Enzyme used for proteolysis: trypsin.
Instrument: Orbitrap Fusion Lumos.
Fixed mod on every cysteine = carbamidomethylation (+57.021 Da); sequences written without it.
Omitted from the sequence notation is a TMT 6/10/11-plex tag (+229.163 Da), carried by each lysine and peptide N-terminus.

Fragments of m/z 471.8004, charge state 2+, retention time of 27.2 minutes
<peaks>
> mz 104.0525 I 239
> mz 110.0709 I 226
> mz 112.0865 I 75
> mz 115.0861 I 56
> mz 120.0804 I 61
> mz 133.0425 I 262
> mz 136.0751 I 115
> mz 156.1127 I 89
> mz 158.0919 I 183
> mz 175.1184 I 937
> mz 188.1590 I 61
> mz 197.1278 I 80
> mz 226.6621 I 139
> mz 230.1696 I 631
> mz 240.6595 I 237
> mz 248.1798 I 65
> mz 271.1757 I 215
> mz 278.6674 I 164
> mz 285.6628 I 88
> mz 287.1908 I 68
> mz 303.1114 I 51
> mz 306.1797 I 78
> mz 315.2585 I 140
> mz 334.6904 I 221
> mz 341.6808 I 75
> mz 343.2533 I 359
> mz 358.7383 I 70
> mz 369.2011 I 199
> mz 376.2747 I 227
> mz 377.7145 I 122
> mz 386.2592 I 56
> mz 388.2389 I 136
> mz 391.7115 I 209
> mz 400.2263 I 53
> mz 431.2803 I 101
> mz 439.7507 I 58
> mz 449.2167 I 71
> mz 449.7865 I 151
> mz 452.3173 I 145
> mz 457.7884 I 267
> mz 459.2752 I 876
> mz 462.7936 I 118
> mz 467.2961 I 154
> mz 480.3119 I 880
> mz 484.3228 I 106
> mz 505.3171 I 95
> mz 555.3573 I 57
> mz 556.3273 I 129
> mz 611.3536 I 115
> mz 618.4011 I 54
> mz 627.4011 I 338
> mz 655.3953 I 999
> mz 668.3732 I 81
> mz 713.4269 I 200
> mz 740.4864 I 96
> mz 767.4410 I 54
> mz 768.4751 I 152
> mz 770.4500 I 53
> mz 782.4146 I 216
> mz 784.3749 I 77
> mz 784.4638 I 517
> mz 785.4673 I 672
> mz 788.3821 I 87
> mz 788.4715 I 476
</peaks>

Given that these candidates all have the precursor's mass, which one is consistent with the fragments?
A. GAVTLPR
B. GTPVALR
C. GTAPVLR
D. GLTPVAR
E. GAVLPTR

The answer is GTAPVLR, option C. Matched b and y ion counts: 3 for A, 6 for B, 9 for C, 3 for D and 3 for E.

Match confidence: 99%
Assignments: y1 at 175.1184, y4 at 484.3228, y5 at 555.3573, b1 at 287.1908, b2 at 388.2389, b3 at 459.2752, b4 at 556.3273, b5 at 655.3953, b6 at 768.4751, y1-17 at 158.0919, y2-17 at 271.1757, y4-17 at 467.2961, a3 at 431.2803, a5 at 627.4011, a6 at 740.4864, precursor-18^2 at 462.7936, immonium R-17 at 112.0865, cleaved tag at 230.1696